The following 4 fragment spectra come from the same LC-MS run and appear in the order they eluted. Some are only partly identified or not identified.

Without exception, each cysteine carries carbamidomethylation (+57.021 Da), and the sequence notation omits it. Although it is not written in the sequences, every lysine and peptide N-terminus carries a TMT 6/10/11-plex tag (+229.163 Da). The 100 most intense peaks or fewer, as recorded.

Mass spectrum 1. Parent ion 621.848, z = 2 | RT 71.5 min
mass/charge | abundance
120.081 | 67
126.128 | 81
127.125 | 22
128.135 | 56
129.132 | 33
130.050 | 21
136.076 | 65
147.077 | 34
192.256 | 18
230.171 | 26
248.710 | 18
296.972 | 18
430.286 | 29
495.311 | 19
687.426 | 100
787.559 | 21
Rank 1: SLVTGVFYQ, probability 40% or another sequence or form, probability 60%
Annotation: 120.081 [Imm-F]; 126.128 [reporter]; 127.125 [reporter]; 128.135 [reporter]; 129.132 [reporter]; 136.076 [Imm-Y]; 147.077 [y1]; 230.171 [tag ion]; 430.286 [b2]; 687.426 [b5]

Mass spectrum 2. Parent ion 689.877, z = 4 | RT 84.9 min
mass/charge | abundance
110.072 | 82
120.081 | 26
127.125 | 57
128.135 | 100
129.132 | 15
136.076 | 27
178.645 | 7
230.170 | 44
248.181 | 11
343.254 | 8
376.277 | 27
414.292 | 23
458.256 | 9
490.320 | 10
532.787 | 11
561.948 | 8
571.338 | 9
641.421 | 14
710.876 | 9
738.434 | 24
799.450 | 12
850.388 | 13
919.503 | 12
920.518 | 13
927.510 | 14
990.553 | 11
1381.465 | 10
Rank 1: NNLVEQHIQDVVVHYTFNK picked at isotope +1, probability 99%
Modifications: only the fixed ones
Bonds covered: 9 of 18
Protein: Dolichyl-diphosphooligosaccharide--protein glycosyltransferase subunit 1 (rpn1, Q8AYB9)
Protein positions: 405-423
Annotation: 110.072 [Imm-H]; 120.081 [Imm-F]; 127.125 [reporter]; 128.135 [reporter]; 129.132 [reporter]; 136.076 [Imm-Y]; 230.170 [tag ion]; 376.277 [y1]; 458.256 [b2]; 490.320 [y2]; 532.787 [b7++]; 571.338 [b3]; 710.876 [b10++]; 738.434 [y4]; 799.450 [b5]; 927.510 [b6]

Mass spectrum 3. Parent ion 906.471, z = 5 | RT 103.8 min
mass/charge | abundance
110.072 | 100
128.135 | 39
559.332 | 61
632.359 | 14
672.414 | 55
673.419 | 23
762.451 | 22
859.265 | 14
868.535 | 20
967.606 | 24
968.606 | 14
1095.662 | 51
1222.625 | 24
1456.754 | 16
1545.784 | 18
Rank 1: TLDIPVVQHLPGVGCNLQDHLELYVQHACTQPITLYR picked at isotope +1, probability 55% or another sequence or form, probability 45%
Annotation: 110.072 [Imm-H]; 128.135 [reporter]; 559.332 [b3]; 672.414 [b4]; 673.419 [b4 M+1]; 762.451 [y6]; 868.535 [b6]; 967.606 [b7]; 968.606 [b7 M+1]; 1095.662 [b8]; 1222.625 [y10]

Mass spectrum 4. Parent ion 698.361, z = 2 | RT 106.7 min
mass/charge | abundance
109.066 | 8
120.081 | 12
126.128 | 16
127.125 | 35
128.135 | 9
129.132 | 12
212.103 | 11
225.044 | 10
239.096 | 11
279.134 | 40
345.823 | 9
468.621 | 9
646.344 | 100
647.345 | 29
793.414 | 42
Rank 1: LGMDFPNLPY, probability 70% or another sequence or form, probability 30%
Annotation: 120.081 [Imm-F]; 126.128 [reporter]; 127.125 [reporter]; 128.135 [reporter]; 129.132 [reporter]; 212.103 [internal PN]; 279.134 [y2]; 646.344 [b4]; 647.345 [b4 M+1]; 793.414 [b5]

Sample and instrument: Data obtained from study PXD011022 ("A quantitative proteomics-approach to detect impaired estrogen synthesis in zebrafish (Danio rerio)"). organism=Danio rerio. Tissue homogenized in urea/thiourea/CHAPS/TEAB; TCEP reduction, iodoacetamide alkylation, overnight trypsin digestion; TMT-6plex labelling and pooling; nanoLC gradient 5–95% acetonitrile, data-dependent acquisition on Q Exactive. Conditions of this sample: material: liver; time: 21 days exposure. Peptides were produced with trypsin as the protease. The spectra were recorded on Q Exactive.